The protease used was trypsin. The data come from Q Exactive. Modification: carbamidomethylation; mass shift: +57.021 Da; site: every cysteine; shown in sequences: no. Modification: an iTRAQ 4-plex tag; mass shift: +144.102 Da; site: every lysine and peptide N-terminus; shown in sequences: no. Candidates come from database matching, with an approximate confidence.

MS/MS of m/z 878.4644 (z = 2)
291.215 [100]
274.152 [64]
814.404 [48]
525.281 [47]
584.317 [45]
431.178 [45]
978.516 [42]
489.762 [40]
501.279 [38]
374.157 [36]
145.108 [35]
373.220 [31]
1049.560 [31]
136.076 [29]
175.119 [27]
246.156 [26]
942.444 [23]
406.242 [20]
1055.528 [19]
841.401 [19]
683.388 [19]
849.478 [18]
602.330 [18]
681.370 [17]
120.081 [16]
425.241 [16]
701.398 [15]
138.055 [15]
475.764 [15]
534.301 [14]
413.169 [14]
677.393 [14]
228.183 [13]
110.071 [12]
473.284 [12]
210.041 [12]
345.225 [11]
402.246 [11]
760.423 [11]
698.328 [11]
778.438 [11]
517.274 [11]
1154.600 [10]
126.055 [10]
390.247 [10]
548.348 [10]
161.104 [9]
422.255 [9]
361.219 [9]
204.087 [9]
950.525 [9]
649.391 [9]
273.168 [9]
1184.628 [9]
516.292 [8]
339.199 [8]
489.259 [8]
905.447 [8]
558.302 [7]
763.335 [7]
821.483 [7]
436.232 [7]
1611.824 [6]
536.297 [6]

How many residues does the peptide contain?
It contains 12 residues.

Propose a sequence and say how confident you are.
EVQTVLTCFQDK (0.99)

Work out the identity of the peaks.
* 291.215 = y1
* 274.152 = b1
* 584.317 = b4-H2O
* 501.279 = b3
* 145.108 = cleaved tag
* 373.220 = b2
* 246.156 = a1
* 942.444 = y6
* 406.242 = y2
* 1055.528 = y7
* 841.401 = y5
* 683.388 = b5-H2O
* 602.330 = b4
* 681.370 = y4
* 120.081 = immonium F
* 701.398 = b5
* 534.301 = y3
* 473.284 = a3
* 345.225 = a2
* 517.274 = y3-NH3
* 1154.600 = y8
* 516.292 = y3-H2O

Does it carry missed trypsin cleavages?
Missed cleavages: none.

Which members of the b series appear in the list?
b1, b2, b3, b4 and b5.

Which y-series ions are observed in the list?
y1, y2, y3, y4, y5, y6, y7 and y8.

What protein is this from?
High affinity cAMP-specific and IBMX-insensitive 3',5'-cyclic phosphodiesterase 8A (Pde8a, O88502), residues 108 to 119.